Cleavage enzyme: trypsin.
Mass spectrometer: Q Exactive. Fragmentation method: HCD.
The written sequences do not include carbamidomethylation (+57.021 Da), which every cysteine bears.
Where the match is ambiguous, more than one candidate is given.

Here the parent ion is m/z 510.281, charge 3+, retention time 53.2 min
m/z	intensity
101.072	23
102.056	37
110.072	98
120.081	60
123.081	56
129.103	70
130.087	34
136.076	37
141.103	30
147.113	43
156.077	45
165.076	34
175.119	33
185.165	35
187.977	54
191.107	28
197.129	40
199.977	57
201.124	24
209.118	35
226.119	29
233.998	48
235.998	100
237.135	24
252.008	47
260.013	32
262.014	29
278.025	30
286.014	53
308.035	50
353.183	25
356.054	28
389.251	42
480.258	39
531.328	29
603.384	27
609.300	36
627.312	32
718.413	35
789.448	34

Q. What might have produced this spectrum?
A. QLQQELADTLK[+114.0429]K
Conf.: 0.99

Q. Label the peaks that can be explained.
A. 129.103 [y1-H2O], 147.113 [y1], 389.251 [y2], 480.258 [b4-H2O], 102.056 [imm E], 609.300 [b5-H2O], 718.413 [y5], 789.448 [y6], 130.087 [y1-NH3], 627.312 [b5], 603.384 [y4], 353.183 [b3-NH3], 101.072 [a1]

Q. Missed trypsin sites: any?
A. None present.